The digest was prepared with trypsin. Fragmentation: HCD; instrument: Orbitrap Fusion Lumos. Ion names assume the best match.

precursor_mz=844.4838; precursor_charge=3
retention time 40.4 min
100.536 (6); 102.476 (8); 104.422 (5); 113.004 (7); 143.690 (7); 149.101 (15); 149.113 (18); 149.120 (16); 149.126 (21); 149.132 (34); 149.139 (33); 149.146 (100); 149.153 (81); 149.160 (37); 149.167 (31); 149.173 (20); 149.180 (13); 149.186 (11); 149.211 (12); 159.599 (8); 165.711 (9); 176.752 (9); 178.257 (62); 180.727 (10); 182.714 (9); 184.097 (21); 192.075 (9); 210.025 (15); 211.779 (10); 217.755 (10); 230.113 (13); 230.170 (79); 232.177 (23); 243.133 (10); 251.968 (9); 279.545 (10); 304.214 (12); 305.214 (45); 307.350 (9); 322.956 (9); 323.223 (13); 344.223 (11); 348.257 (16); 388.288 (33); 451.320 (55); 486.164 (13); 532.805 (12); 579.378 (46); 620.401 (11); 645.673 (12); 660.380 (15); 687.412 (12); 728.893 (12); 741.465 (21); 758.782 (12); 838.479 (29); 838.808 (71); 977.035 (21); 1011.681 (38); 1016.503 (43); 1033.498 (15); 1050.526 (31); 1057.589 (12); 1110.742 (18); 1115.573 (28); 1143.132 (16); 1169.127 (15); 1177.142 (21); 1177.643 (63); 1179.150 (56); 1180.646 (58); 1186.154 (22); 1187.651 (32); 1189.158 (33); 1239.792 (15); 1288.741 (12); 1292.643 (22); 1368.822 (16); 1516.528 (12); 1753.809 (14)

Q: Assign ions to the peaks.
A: y1 = 451.320 | y2 = 579.378 | y3 = 1011.681 | y4 = 1110.742 | y5 = 1239.792 | y5^2+ = 620.401 | y6 = 1368.822 | y7^2+ = 741.465 | y11^3+ = 758.782 | b6 = 1050.526 | b8 = 1292.643 | b11^2+ = 977.035 | b4-NH3 = 486.164 | b6-NH3 = 1033.498 | a2 = 230.113 | precursor-H2O^3+ = 838.479 | precursor-NH3^3+ = 838.808 | intact tag = 305.214

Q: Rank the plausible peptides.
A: QEMNK[TMTpro]DLEEVK[TMTpro]QK[TMTpro] (prob. 0.99)